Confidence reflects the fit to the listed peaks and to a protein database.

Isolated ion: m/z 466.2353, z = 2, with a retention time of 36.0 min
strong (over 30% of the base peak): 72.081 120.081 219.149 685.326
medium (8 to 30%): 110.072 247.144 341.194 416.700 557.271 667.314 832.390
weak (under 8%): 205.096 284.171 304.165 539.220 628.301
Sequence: VFGATDGHK
Match confidence: 0.99
Monoisotopic mass: 930.4559 Da | Matched intensity: 99% | Cleavages seen: 6 of 8 | From protein: Transcription antitermination protein NusB (nusB, Q88QH5) | Protein's organism: Pseudomonas putida
Peaks accounted for: a2 (219.149) | imm(V) (72.081) | imm(F) (120.081) | y7 (685.326) | y8 (832.390) | b2 (247.144) | y8++ (416.700) | y3 (341.194) | y5 (557.271) | y7-H2O (667.314) | imm(H) (110.072) | b3 (304.165) | y6 (628.301) | y2 (284.171) | FG internal (205.096)

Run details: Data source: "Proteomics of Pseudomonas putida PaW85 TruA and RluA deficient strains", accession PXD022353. In terms of species, the sample is from Pseudomonas putida KT2440. The sample: strain: PaW85 (KT2440 isogenic); material: whole cells; genotype: wild type; medium: M9 glucose + casamino acids; time: mid-log phase. The peptides result from digestion with trypsin. Data were collected on LTQ Orbitrap XL.